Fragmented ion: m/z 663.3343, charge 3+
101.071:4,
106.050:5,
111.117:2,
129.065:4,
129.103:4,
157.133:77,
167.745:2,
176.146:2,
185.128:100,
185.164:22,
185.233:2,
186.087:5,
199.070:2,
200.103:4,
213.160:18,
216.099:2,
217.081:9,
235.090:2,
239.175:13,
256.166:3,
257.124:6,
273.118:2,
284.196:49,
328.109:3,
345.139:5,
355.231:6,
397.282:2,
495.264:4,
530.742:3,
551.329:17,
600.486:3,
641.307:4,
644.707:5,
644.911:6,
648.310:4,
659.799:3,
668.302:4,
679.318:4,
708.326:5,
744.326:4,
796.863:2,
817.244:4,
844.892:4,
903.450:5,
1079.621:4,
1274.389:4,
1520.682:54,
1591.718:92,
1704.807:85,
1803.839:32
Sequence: ALVLAGQSQGKEDKEAQES
Probability correct: 90%
Could also be: none
Formula: C82H138N24O33
Calculated monoisotopic mass: 1986.9858 Da
Precursor mass error: -2.4 ppm
Protein match: Gastric inhibitory polypeptide (Gip, P48756)
Residues: 90-108
Species: Mus musculus
Order not shown by the fragments: A1-L2, G6-Q7, S8-Q17
Fragment assignments:
* 185.128 = b2
* 1591.718 = y15
* 1704.807 = y16
* 157.133 = a2
* 1520.682 = y14
* 284.196 = b3
* 1803.839 = y17
* 185.164 = internal LV-28
* 213.160 = internal LV
* 217.081 = y2-18
* 257.124 = internal AGQ
* 345.139 = y3-18
* 186.087 = internal GQ
* 106.050 = y1
* 101.071 = Imm-Q
* 200.103 = internal AQ
* 129.065 = internal AG
* 668.302 = y12^2+
* 659.799 = y12-17^2+
* 397.282 = b4
* 273.118 = internal GQS
* 235.090 = y2
* 216.099 = internal QS

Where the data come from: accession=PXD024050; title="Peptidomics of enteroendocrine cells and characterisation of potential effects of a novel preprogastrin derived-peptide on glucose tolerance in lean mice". This one is from Mus musculus. FACS-sorted cells or tissue homogenised in 6 M guanidine HCl, 80% acetonitrile precipitation, HLB µElution SPE, reduction and alkylation; nano-flow LC-MS/MS on Q Exactive Plus, data-dependent acquisition, PEAKS identification. The analysis was done without digesting the sample with a protease.